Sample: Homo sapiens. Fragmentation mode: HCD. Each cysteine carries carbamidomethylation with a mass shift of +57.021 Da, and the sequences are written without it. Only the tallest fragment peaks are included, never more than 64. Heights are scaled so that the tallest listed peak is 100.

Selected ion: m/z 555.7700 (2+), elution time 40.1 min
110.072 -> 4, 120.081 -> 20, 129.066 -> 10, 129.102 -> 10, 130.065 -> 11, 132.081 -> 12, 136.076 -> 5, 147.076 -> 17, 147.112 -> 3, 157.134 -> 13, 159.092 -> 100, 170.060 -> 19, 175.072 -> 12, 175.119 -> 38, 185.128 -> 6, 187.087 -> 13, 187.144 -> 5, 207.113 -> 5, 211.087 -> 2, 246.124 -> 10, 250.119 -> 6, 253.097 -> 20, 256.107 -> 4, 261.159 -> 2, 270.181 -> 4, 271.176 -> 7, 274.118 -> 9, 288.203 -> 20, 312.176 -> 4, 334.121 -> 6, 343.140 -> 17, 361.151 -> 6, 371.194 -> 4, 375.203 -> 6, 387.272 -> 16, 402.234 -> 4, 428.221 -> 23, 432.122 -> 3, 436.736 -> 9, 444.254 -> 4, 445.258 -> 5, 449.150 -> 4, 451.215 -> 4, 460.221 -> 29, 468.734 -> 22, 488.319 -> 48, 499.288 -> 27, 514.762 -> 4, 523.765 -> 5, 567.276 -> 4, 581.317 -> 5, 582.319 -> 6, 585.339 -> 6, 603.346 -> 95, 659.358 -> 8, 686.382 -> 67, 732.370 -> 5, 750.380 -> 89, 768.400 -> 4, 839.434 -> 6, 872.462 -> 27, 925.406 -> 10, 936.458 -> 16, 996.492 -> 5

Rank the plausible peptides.
SSWM[Oxidation]DTVIR - high, 90%

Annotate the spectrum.
147.08 → a(2)
159.09 → immonium W
175.07 → b(2)
175.12 → y(1)
246.12 → internal SW-CO
256.11 → internal SW-H2O
271.18 → y(2)-NH3
274.12 → internal SW
288.20 → y(2)
334.12 → internal WM[Oxidation]
343.14 → b(3)-H2O
361.15 → b(3)
387.27 → y(3)
436.74 → y(7)-CH4SO++
449.15 → internal WM[Oxidation]D
460.22 → y(7)-NH3++
468.73 → y(7)++
488.32 → y(4)
523.77 → p-CH4SO++
585.34 → y(5)-H2O
603.35 → y(5)
686.38 → y(6)-CH4SO
732.37 → y(6)-H2O
750.38 → y(6)
872.46 → y(7)-CH4SO
936.46 → y(7)

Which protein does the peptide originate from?
Dihydrolipoyllysine-residue acetyltransferase component of pyruvate dehydrogenase complex, mitochondrial (DLAT, P10515), residues 496 to 504.

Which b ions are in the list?
b2 and b3.

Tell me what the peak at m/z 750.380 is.
m/z 750.380 is y(6): the last 6 residues (MDTVIR), charge 1+.

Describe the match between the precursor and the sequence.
+7.1 ppm, based on a calculated m/z of 555.7660.